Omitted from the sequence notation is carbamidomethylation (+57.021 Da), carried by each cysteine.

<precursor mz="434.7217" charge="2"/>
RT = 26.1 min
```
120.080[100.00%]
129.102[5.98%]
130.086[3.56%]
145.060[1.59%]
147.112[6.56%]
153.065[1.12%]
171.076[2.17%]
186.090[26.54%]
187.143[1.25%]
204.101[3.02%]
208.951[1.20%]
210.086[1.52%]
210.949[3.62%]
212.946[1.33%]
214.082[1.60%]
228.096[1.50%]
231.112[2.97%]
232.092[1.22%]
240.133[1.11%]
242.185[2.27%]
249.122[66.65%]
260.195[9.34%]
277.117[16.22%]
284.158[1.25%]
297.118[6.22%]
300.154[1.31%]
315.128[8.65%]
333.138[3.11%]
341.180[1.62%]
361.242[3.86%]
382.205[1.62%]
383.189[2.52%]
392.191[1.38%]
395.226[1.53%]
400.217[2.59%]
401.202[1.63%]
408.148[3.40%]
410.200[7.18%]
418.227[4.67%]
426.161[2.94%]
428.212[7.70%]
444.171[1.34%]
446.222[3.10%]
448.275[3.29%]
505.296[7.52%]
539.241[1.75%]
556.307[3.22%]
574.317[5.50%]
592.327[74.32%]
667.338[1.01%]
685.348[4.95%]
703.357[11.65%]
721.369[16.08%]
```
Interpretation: FESGSTLK (almost certain, 99%)
Theoretical neutral mass: 867.4338 Da
Precursor error: -5.7 ppm
Explained intensity: 74%
Cleavages seen: 7 of 7
Taxon: Homo sapiens
Observed mass: 867.429 Da
Stretches of unproven order: none
Ions assigned:
- y(1), 147.112
- y(2), 260.195
- y(3), 361.242
- y(4), 448.275
- y(5), 505.296
- y(6), 592.327
- y(7), 721.369
- b(2), 277.117
- y(1)-H2O, 129.102
- y(1)-NH3, 130.086
- y(2)-H2O, 242.185
- y(6)-H2O, 574.317
- y(7)-H2O, 703.357
- a(2), 249.122
- internal SG, 145.060
- internal SGS-H2O, 214.082
- internal SGS, 232.092
- internal SGST, 333.138
- imm. F, 120.080

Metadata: Source species: Homo sapiens. The method of fragmentation was HCD.